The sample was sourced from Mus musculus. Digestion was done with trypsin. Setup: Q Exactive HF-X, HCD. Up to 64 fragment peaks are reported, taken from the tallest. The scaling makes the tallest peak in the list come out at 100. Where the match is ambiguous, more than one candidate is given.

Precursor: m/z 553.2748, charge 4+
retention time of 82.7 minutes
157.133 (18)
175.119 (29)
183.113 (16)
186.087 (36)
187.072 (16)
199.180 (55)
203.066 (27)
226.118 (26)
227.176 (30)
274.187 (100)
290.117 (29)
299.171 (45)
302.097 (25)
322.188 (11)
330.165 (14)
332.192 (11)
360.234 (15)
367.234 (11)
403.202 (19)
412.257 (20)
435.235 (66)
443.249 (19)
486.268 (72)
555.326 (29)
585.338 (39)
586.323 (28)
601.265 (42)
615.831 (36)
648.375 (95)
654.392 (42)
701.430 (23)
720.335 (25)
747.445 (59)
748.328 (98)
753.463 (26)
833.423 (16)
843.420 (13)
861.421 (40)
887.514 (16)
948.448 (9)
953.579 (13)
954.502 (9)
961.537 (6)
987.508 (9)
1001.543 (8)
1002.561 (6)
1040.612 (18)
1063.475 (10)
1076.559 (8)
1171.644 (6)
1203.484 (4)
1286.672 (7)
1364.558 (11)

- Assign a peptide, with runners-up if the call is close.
  NRDGGTFISDADDVVSAMIVK (prob. 0.99)

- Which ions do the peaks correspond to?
  748.328 (b7) | 648.375 (y6) | 747.445 (y7) | 601.265 (b6) | 861.421 (b8) | 290.117 (int. SAM) | 720.335 (a7) | 302.097 (int. DAD) | 403.202 (int. SAMI) | 833.423 (a8) | 843.420 (b8-H2O) | 1364.558 (b13) | 1063.475 (b10) | 948.448 (b9) | 1076.559 (y10) | 961.537 (y9)

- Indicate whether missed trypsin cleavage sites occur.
  1: after R2.